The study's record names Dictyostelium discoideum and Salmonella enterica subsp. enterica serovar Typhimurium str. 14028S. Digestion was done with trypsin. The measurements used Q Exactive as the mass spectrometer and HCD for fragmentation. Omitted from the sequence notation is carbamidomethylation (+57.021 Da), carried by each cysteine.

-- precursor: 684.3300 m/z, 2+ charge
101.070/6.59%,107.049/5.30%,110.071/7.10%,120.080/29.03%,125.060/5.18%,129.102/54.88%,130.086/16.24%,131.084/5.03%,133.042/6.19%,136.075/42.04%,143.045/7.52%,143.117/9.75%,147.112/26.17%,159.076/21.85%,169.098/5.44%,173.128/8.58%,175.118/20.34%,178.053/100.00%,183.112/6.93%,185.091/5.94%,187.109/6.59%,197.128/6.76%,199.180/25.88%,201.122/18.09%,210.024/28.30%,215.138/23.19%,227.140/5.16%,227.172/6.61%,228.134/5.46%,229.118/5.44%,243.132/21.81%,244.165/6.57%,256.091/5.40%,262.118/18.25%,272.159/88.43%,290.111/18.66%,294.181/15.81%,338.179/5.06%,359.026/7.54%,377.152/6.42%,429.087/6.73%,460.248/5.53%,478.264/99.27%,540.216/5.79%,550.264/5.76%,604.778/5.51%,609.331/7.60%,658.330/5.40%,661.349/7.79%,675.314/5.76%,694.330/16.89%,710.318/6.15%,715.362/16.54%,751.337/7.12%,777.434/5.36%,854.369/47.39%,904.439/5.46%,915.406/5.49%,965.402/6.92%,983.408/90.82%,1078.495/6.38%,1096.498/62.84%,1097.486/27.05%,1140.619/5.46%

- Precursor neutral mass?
  Evaluating 2 × (m/z − 1.00728) gives 1366.645 Da.

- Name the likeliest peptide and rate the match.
  1. TGIIECSEPSFK - 0.99

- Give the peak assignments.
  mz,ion
147.11,y1
294.18,y2
478.26,y4
694.33,y6
854.37,y7
983.41,y8
1096.50,y9
159.08,b2
272.16,b3
129.10,y1-H2O
130.09,y1-NH3
460.25,y4-H2O
965.40,y8-H2O
1078.50,y9-H2O
131.08,a2
244.17,a3
675.31,p-H2O 2+
185.09,PS internal
215.14,IE-CO internal
243.13,IE internal
120.08,imm(F)
133.04,imm(C(cam))

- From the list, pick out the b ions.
  b2 and b3.

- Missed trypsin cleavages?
  None.